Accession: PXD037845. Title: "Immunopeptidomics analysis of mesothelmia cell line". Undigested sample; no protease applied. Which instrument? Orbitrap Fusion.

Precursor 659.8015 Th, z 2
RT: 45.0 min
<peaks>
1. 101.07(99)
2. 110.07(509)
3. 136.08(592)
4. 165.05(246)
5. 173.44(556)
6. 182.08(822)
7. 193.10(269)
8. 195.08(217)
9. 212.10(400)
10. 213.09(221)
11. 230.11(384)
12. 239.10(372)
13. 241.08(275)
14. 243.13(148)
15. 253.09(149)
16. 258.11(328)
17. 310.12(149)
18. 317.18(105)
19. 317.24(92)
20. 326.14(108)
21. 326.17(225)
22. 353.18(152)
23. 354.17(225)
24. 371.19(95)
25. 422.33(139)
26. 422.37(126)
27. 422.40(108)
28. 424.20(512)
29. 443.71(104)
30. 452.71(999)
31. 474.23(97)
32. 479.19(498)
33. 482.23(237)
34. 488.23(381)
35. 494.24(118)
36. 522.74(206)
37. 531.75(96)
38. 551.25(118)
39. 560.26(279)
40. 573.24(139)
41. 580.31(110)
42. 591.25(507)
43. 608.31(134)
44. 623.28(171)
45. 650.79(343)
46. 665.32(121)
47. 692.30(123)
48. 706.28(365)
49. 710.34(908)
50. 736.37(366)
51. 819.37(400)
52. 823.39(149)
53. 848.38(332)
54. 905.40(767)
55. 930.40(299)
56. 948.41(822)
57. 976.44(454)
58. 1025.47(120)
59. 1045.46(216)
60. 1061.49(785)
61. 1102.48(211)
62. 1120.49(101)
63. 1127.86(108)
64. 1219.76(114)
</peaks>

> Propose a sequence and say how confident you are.
1) QELELDHGASGY - 0.99

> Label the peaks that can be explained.
- 101.07: a1
- 110.07: H immonium
- 136.08: Y immonium
- 182.08: y1
- 230.11: a2
- 239.10: y2
- 241.08: b2-NH3
- 243.13: int. EL
- 253.09: int. DH
- 258.11: b2
- 310.12: int. DHG
- 326.14: y3
- 353.18: b3-H2O
- 354.17: b3-NH3
- 371.19: b3
- 424.20: b7-H2O++
- 452.71: b8-H2O++
- 482.23: b4-H2O
- 488.23: b9-H2O++
- 531.75: b10-H2O++
- 560.26: b11-H2O++
- 573.24: y6-H2O
- 591.25: y6
- 650.79: prec-H2O++
- 706.28: y7
- 710.34: b6-H2O
- 819.37: y8
- 848.38: b7-NH3
- 905.40: b8-NH3
- 930.40: y9-H2O
- 948.41: y9
- 976.44: b9-NH3
- 1061.49: y10
- 1120.49: b11-NH3